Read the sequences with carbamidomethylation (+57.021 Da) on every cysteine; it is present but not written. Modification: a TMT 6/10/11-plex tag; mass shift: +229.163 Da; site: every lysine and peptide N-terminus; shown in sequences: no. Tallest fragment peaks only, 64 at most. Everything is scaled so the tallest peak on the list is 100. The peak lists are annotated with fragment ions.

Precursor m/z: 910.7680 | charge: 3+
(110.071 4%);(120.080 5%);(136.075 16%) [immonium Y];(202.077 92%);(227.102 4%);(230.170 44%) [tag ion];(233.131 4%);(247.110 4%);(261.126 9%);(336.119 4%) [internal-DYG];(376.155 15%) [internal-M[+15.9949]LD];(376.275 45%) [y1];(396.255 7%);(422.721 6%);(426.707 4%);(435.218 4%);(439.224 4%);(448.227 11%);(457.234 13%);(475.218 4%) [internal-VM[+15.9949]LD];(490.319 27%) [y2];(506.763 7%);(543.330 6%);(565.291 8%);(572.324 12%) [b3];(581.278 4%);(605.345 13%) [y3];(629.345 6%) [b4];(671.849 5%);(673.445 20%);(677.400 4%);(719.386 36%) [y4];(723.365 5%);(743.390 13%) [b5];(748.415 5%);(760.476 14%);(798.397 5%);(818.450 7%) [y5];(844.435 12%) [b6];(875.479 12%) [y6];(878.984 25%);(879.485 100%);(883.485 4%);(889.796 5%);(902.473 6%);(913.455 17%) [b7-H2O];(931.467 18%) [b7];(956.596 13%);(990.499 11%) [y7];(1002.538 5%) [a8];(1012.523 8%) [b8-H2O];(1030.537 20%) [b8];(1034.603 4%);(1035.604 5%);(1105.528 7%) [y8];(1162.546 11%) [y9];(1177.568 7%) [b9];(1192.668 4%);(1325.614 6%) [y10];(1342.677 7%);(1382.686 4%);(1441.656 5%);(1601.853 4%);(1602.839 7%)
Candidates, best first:
1) LNDGNTSVM[+15.9949]LDYGDN[+0.9840]GVNDNK, 99%
PTMs: oxidation on M9 and deamidation on N15
Monoisotopic mass: 2729.2856 Da
Error: -1.3 ppm
Explained intensity: 45%
Backbone bonds with an ion: 17 of 20
Protein: Uncharacterized protein (EU348_02320, A0A411DIA5)
Residues: 120-140

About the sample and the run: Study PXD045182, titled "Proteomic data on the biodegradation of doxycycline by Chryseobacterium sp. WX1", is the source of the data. The biological material was derived from Chryseobacterium sp. P567. Recorded for this sample: strain: WX1; material: cells; time: 24 h; medium: doxycycline degradation medium. Cleavage enzyme: trypsin. The instrument was Orbitrap Exploris 480, and the fragmentation method was HCD.